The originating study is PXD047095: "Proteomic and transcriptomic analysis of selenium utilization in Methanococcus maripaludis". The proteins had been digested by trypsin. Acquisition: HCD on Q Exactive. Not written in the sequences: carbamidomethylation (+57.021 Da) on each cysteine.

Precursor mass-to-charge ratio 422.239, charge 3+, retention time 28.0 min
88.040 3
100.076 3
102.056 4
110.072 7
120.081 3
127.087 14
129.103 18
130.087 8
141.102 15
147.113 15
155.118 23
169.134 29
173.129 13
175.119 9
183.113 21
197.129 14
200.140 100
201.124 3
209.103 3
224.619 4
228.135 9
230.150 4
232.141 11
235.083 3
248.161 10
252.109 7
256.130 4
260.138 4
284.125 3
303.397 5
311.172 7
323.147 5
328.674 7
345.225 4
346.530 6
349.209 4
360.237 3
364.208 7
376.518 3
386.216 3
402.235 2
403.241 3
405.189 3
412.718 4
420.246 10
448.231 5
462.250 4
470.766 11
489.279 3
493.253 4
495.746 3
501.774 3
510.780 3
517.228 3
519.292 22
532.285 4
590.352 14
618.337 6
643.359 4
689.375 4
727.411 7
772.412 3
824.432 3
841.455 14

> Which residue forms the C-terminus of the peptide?
Lysine, i.e. K.

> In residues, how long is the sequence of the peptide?
Residue count: 12.

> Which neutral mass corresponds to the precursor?
It is 1263.695 Da, since (m/z − 1.00728) × 3 gives that value.

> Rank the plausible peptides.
{"NIPVNHAVATTK": 0.99}

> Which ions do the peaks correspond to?
y1 147.113 | y2 248.161 | y3 349.209 | y4 420.246 | y6 590.352 | y7 727.411 | y7++ 364.208 | y8 841.455 | y9++ 470.766 | y10++ 519.292 | y10+++ 346.530 | b2 228.135 | y1-H2O 129.103 | y1-NH3 130.087 | y2-H2O 230.150 | y4-H2O 402.235 | y8-NH3 824.432 | y8-NH3++ 412.718 | y9-NH3++ 462.250 | y10-NH3++ 510.780 | a2 200.140 | PV-CO internal 169.134 | PV internal 197.129 | HA internal 209.103 | NH internal 252.109 | PVN internal 311.172 | NHA internal 323.147 | PVNH internal 448.231 | PVNHAV internal 618.337 | immonium H 110.072